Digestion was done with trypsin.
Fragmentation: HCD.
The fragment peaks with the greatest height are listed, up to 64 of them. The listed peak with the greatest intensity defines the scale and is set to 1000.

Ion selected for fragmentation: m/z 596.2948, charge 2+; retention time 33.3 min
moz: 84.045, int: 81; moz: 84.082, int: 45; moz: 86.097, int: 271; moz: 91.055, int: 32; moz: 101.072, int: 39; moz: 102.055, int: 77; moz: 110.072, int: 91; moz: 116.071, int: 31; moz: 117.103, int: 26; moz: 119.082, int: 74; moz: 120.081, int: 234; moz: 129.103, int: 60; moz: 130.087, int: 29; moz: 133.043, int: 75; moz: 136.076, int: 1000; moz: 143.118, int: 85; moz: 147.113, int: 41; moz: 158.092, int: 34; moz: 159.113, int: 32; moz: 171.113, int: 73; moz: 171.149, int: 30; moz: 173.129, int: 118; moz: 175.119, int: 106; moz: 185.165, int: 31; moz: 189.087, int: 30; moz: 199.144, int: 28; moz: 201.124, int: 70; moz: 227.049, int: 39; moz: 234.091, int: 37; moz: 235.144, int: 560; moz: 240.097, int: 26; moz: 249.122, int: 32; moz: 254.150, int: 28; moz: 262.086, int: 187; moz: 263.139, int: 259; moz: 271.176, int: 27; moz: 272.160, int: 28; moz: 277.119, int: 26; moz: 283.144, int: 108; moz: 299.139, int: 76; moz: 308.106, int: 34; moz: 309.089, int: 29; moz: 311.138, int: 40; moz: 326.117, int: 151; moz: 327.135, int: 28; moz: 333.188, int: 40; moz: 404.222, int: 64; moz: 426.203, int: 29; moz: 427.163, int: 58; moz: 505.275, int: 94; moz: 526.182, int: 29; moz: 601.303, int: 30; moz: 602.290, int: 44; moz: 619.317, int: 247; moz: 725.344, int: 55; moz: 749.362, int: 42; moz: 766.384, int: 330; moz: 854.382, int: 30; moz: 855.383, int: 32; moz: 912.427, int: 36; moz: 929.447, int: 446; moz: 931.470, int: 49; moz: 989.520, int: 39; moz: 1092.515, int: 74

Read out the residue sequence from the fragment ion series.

Precursor neutral mass is 1190.575 Da (m/z 596.2948, charge state 2+).

In the y series, reading runs from the C-terminus and begins at water plus a proton (19.018):
y1 175.119: +156.101 = R
y3 333.188: +158.069 = a gap (could be A + S, or G + T, in either order)
y4 404.222: +71.034 = A
y5 505.275: +101.053 = T
y6 619.317: +114.042 = N
y7 766.384: +147.067 = F
y8 929.447: +163.063 = Y
y9 1092.515: +163.068 = Y
What is left from the last y ion to MH+: 99.07 = V

b series, read from the N-terminus, starting from a proton (1.007):
b2 263.139: +262.132 = a gap (could be V + Y, in either order)
b3 426.203: +163.064 = Y

What the steps support is VYYFNTA<gap 158.069>R; they leave the rest open.

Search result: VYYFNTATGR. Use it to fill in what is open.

- TG: calculated 158.069, observed 158.069
Calculated mass 1190.572 Da; observed 1190.575 Da.

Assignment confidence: 99%
Matched peaks:
m/z 120.081: F immonium
m/z 136.076: Y immonium
m/z 158.092: y1-17
m/z 175.119: y1
m/z 235.144: a2
m/z 263.139: b2
m/z 283.144: int. YF-28
m/z 299.139: int. YY-28
m/z 311.138: int. YF
m/z 327.135: int. YY
m/z 333.188: y3
m/z 404.222: y4
m/z 426.203: b3
m/z 505.275: y5
m/z 601.303: y6-18
m/z 602.290: y6-17
m/z 619.317: y6
m/z 749.362: y7-17
m/z 766.384: y7
m/z 912.427: y8-17
m/z 929.447: y8
m/z 1092.515: y9